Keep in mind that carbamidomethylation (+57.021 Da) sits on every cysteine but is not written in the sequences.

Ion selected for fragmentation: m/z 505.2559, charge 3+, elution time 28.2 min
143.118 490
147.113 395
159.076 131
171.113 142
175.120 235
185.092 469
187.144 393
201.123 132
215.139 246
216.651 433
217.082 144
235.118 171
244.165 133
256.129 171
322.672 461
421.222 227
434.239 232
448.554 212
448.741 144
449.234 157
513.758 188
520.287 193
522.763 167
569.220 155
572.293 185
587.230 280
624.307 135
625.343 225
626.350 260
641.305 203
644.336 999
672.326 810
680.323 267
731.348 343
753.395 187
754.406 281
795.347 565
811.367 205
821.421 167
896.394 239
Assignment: AVPGSEESLPEDRK
Assignment confidence: weak
Fragment ions:
143.12	a2
147.11	y1
171.11	b2
322.67	y5^2
448.55	y12^3
587.23	internal-PGSEES
644.34	y5
672.33	y12^2

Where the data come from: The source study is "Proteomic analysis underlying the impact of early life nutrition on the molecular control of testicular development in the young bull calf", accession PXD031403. Species sampled: Bos taurus. Sample details: material: testes parenchyma. Digestion protease: trypsin. Spectra were acquired by HCD fragmentation; the instrument was Q Exactive.